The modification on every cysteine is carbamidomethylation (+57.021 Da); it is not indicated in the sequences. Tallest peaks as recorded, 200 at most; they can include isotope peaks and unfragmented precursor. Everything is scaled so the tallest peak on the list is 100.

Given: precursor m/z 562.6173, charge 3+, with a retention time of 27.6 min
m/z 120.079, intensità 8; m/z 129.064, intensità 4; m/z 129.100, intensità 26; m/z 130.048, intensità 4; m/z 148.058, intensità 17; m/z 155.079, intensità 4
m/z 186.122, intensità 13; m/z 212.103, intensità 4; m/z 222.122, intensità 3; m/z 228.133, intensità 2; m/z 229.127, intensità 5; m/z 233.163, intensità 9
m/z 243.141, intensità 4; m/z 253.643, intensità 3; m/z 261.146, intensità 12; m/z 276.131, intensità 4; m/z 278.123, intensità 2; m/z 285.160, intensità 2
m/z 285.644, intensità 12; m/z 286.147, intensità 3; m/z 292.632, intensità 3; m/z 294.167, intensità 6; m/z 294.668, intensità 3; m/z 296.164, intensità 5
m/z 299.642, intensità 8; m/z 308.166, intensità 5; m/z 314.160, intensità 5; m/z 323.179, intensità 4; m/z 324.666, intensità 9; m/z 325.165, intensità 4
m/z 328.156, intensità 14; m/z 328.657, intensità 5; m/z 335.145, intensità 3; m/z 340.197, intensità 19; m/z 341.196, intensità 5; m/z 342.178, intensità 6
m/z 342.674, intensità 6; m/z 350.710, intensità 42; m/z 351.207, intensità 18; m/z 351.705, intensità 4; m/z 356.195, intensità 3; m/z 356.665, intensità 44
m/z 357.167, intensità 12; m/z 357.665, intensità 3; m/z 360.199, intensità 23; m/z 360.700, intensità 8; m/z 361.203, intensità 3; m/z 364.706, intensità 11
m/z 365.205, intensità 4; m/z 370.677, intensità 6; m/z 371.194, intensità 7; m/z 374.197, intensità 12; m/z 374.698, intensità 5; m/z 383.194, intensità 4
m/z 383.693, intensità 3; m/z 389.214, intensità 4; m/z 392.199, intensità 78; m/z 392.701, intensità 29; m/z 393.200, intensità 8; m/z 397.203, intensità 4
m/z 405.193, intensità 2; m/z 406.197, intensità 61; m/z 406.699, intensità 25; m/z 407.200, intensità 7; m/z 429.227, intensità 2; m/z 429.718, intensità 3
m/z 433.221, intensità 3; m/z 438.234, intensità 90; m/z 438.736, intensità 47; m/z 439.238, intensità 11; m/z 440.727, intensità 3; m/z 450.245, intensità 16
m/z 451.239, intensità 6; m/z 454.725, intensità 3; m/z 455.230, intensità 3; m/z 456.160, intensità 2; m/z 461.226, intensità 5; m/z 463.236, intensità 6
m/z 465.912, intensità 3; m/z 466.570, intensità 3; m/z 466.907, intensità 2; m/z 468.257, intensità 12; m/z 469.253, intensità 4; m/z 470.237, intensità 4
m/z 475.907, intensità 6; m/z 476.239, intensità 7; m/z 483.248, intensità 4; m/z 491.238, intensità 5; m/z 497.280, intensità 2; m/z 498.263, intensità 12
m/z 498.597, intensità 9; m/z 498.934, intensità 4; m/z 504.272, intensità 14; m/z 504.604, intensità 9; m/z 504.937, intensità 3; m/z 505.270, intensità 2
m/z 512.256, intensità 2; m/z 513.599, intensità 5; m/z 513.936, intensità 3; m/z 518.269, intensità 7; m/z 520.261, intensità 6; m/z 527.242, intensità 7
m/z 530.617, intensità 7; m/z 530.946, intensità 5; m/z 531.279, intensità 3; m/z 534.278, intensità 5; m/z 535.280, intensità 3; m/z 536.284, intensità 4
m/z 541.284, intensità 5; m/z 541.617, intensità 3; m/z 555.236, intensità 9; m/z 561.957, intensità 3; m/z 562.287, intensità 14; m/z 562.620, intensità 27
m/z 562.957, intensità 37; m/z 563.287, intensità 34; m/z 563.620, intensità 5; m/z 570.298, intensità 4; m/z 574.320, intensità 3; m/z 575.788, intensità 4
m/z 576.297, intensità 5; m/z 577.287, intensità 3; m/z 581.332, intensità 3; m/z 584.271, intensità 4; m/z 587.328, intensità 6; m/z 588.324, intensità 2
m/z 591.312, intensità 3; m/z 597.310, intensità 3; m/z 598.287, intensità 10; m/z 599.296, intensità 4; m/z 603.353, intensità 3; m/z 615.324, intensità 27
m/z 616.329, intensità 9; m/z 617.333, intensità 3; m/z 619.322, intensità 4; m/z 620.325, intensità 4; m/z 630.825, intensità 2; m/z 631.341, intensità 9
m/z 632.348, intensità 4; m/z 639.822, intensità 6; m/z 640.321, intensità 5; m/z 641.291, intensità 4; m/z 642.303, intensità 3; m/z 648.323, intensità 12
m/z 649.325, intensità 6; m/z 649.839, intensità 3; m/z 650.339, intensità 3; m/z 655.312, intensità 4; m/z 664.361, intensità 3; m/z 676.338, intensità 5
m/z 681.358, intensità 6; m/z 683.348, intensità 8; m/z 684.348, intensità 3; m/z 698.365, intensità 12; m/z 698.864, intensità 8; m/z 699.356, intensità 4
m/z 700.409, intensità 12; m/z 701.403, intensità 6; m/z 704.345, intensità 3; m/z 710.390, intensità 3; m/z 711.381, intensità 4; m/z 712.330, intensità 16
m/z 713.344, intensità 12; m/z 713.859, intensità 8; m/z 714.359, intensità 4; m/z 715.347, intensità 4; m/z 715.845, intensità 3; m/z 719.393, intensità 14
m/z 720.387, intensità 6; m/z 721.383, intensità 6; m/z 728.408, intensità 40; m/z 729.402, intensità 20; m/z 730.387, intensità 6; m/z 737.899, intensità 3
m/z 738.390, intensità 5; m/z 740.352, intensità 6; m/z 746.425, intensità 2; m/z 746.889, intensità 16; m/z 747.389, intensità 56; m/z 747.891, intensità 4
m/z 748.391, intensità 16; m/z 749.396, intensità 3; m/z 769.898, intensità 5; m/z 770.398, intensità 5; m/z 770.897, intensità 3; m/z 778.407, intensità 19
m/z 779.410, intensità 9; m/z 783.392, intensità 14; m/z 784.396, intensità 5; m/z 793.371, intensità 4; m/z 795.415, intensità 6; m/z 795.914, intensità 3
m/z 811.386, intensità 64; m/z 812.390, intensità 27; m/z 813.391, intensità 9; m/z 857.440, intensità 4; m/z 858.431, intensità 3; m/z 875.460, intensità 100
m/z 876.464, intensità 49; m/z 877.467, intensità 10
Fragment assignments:
b(3)-H2O^2: 120.079
b(2): 129.064
y(1)-H2O: 130.048
y(1): 148.058
int(PGG): 212.103
y(2): 261.146
b(6)^2: 299.642
b(7)^2: 328.156
b(7)^2+i: 328.657
int(PGGK): 340.197
b(8)^2: 356.665
b(8)^2+i: 357.167
b(9)^2: 406.197
b(9)^2+i: 406.699
b(9)^2+2i: 407.200
y(8)-H2O^2: 429.227
y(8)-NH3^2: 429.718
a(5): 433.221
y(8)^2: 438.234
y(8)^2+i: 438.736
y(8)^2+2i: 439.238
b(10)^2: 454.725
b(10)^2+i: 455.230
b(5): 461.226
int(PGGKQ): 468.257
y(4)-H2O: 518.269
b(6)-CH4SO: 534.278
b(6)-CH4SO+i: 535.280
y(11)-NH3^2: 536.284
precursor-CH4SO^3: 541.284
precursor-CH4SO^3+i: 541.617
precursor^3: 562.620
precursor^3+i: 562.957
precursor^3+2i: 563.287
precursor^3+3i: 563.620
b(13)^2: 575.788
b(6): 598.287
int(PGGKQF): 615.324
int(PGGKQF)+i: 616.329
int(PGGKQF)+2i: 617.333
b(14)-H2O^2: 630.825
b(14)^2: 639.822
b(14)^2+i: 640.321
b(8)-CH4SO: 648.323
b(8)-CH4SO+i: 649.325
y(5): 664.361
y(14)-CH4SO^2: 683.348
b(15)-H2O^2: 704.345
b(8): 712.330
b(15)^2: 713.344
y(14)^2: 715.347
y(14)^2+i: 715.845
b(9)-CH4SO: 747.389
b(9)-CH4SO+i: 748.391
b(9)-CH4SO+2i: 749.396
b(16)^2: 769.898
y(15)-H2O^2: 770.398
y(15)-H2O^2+i: 770.897
y(7): 778.407
y(7)+i: 779.410
a(9): 783.392
a(9)+i: 784.396
b(9)-H2O: 793.371
b(9): 811.386
b(9)+i: 812.390
b(9)+2i: 813.391
y(8)-H2O: 857.440
y(8)-NH3: 858.431
y(8): 875.460
y(8)+i: 876.464
y(8)+2i: 877.467
Peptide call: AGKGM[+15.9949]HGGVPGGKQFIE
How sure: 0.99
PTMs: oxidation on M5
Elemental formula: C73H116N22O22S
Error: -3.2 ppm
Intensity explained: 54%
Backbone bonds with an ion: 13 of 16
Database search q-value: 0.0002
Organism: Homo sapiens
Measured neutral mass: 1684.830 Da

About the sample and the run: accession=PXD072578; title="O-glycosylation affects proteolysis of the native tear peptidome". Taxonomy: Homo sapiens. The sample: material: tear fluid; extract: endogenous peptides (10 kDa filtrate). These are peptides measured without any protease digest. Mass spectrometer Orbitrap Eclipse, fragmentation HCD.